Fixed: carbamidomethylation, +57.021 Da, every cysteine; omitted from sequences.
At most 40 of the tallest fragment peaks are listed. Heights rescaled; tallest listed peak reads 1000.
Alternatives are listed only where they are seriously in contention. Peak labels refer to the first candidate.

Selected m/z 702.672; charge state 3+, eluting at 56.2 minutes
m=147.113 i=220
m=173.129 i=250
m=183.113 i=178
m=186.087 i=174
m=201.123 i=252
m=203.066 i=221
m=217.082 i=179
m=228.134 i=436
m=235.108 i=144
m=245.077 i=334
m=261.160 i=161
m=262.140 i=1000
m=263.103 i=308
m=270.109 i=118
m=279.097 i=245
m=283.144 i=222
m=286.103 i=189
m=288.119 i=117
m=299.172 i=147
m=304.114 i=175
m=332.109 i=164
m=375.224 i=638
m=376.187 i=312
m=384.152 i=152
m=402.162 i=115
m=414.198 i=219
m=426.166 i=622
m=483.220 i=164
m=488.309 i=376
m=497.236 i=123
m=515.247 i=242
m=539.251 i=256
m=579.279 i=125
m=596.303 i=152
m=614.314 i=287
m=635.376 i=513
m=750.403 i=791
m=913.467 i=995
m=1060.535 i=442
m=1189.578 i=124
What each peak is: 147.113 (y1 +K), 262.140 (y2 +D), 375.224 (y3 +I), 488.309 (y4 +L), 635.376 (y5 +F), 750.403 (y6 +D), 913.467 (y7 +Y), 1060.535 (y8 +F), 1189.578 (y9 +E), 228.134 (b2 +LN), 299.172 (b3 +A), 414.198 (b4 +D), 515.247 (b5 +T), 614.314 (b6 +V), 497.236 (b5-H2O), 596.303 (b6-H2O), 173.129 (internal-TV-CO), 183.113 (internal-TV-H2O), 186.087 (internal-NA), 201.123 (internal-TV), 203.066 (internal-SD), 217.082 (internal-DT), 235.108 (internal-DF-CO), 245.077 (internal-DE), 261.160 (internal-FL), 263.103 (internal-DF), 270.109 (internal-ADT-H2O), 279.097 (internal-YD), 286.103 (internal-TSD-H2O), 288.119 (internal-ADT), 304.114 (internal-TSD), 332.109 (internal-SDE), 376.187 (internal-DFL), 402.162 (internal-NADT), 426.166 (internal-FYD), 539.251 (internal-YDFL)
Peptide call: LNADTVTSDEFYDFLIDK
Confidence: 99%
Modifications: none | Molecular formula: C95H140N20O34 | Share of listed intensity explained: 94% | Backbone bonds with an ion: 14 of 17 | Protein's organism: Coprothermobacter proteolyticus | Order not shown by the fragments: L1-N2, T7-D9

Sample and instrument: Sample conditions: organism: SEM1b microbial consortium (Ruminiclostridium thermocellum, Coprothermobacter proteolyticus, Methanothermobacter thermautotrophicus and others); material: cells from culture; medium: spruce cellulose medium; time: 38 h. Protein digestion was performed with trypsin. Fragmentation: HCD; instrument: Q Exactive.